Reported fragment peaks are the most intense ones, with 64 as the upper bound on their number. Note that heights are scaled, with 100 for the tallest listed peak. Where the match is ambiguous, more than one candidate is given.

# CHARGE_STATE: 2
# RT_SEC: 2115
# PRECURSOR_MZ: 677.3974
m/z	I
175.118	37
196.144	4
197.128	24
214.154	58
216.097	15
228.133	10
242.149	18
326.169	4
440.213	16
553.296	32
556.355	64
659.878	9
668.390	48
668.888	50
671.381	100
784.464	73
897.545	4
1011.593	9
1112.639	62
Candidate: QITNLIDGVRPK (prob. 0.50); QITNIIDGVRPK (prob. 0.50)
Assigned peaks under the best match:
mz,ion
671.381,y(6)
784.464,y(7)
556.355,y(5)
1112.639,y(10)
214.154,a(2)
668.888,precursor-H2O++ isotope
668.390,precursor-H2O++
553.296,b(5)-NH3
242.149,b(2)
440.213,b(4)-NH3
216.097,internal TN
228.133,internal NL
1011.593,y(9)
897.545,y(8)
326.169,b(3)-NH3

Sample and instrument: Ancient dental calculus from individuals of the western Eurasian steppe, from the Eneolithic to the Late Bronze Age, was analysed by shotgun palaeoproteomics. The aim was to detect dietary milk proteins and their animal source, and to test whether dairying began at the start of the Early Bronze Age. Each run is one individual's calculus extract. Experimental condition: organism: Homo sapiens; material: dental calculus (ancient). The protein sample was treated with trypsin for digestion. The instrument in this experiment was Q Exactive HF.